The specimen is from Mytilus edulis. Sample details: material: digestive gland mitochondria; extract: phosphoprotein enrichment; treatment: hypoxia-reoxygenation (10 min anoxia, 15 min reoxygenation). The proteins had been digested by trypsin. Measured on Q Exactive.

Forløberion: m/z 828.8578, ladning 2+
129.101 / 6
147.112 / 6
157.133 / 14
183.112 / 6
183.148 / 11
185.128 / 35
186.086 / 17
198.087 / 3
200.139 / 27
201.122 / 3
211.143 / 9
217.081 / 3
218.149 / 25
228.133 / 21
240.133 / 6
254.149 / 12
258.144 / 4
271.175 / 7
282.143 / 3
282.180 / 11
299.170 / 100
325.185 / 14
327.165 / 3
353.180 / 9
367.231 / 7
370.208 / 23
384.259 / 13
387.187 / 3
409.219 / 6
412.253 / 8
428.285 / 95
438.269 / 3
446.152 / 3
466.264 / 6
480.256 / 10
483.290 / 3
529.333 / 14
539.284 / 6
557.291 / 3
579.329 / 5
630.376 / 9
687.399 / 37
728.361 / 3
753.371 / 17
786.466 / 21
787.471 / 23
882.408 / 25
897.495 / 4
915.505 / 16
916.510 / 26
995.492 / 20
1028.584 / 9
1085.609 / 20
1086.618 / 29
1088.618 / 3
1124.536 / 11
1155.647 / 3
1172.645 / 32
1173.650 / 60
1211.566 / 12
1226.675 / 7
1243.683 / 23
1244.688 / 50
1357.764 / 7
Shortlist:
#1 TDNDSEIEC[Propionamide]VASFR 40%
Observed mass: 1655.701 Da
Annotation: {"y3": 409.22, "y4": 480.26, "y5": 579.33, "y6": 753.37, "y7": 882.41, "y8": 995.49, "y9": 1124.54, "y10": 1211.57, "b2": 217.08, "b4": 446.15}